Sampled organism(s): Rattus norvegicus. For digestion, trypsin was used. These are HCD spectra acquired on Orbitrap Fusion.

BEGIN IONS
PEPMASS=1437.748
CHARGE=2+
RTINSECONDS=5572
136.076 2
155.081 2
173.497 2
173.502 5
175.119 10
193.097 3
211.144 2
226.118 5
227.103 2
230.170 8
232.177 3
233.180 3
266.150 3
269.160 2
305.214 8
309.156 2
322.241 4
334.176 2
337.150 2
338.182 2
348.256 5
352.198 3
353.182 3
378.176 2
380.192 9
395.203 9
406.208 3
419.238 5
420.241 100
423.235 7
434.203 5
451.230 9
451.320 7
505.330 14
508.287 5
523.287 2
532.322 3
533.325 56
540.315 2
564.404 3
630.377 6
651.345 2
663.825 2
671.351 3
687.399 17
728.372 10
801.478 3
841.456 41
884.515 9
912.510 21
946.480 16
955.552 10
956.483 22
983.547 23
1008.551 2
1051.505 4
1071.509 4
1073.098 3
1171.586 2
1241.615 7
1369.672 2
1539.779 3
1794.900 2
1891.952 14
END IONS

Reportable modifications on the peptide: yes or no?
Yes. Mods: a TMTpro tag on the N-terminus.

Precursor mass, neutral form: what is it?
(m/z − 1.00728) × 2 = 2873.481 Da.

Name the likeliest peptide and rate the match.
{"(+304.21)-DLPGPQAPPASGLQGLDDIGYIGYR": "99%"}

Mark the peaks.
175.119 y1; 338.182 y2; 395.203 y3; 508.287 y4; 671.351 y5; 728.372 y6; 841.456 y7; 956.483 y8; 1071.509 y9; 1241.615 y11; 1369.672 y12; 1539.779 y14; 1794.900 y17; 1891.952 y18; 946.480 y18 2+; 1171.586 y23 2+; 420.241 b1; 533.325 b2; 630.377 b3; 687.399 b4; 912.510 b6; 983.547 b7; 378.176 y3-NH3; 505.330 a2; 884.515 a6; 955.552 a7; 155.081 internal PG; 211.144 internal LP; 226.118 internal PQ; 266.150 internal APP; 334.176 internal IGY; 353.182 internal PPAS; 380.192 internal PGPQ; 451.230 internal PGPQA; 523.287 internal PPASGL; 136.076 immonium Y; 305.214 cleaved tag

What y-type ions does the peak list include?
y1, y2, y3, y4, y5, y6, y7, y8, y9, y11, y12, y14, y17, y18 and y23.

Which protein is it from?
Rho GTPase activating protein 23 (Arhgap23, F1M2D4), residues 425 to 449.

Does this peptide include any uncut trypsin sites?
Missed sites: 0.